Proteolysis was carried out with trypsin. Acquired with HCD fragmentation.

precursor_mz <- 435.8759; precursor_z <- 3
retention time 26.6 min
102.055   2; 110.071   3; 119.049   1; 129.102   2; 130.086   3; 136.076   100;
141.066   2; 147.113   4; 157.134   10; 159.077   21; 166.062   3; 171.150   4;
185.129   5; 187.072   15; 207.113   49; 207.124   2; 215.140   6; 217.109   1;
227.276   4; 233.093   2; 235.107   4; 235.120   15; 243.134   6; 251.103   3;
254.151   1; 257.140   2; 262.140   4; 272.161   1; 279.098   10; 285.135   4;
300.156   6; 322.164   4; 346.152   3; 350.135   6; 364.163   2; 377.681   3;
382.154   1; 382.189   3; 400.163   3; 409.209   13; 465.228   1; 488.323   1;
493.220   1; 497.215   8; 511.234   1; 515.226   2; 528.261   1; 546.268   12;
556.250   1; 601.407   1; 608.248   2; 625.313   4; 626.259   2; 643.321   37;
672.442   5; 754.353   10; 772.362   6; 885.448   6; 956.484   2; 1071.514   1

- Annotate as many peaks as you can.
  147.113 y1, 262.140 y2, 409.209 y3, 546.268 y4, 643.321 y5, 322.164 y5^2+, 772.362 y6, 885.448 y7, 956.484 y8, 1071.514 y9, 235.107 b2, 350.135 b3, 129.102 y1-18, 130.086 y1-17, 528.261 y4-18, 625.313 y5-18, 754.353 y6-18, 377.681 y6-18^2+, 207.113 a2, 157.134 int. AL-28, 159.077 int. DA-28, 185.129 int. AL, 187.072 int. DA, 207.124 int. PH-28, 215.140 int. LE-28, 235.120 int. PH, 243.134 int. LE, 251.103 int. YD-28, 257.140 int. HF-28, 279.098 int. YD, 285.135 int. HF, 300.156 int. DAL, 346.152 int. EPH-18, 364.163 int. EPH, 382.189 int. PHF, 400.163 int. HFD, 497.215 int. PHFD, 511.234 int. EPHF, 102.055 imm(E), 110.071 imm(H), 136.076 imm(Y)

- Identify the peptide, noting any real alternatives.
  AYDALEPHFDK (very strong)

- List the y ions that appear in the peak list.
  y1, y2, y3, y4, y5, y6, y7, y8 and y9.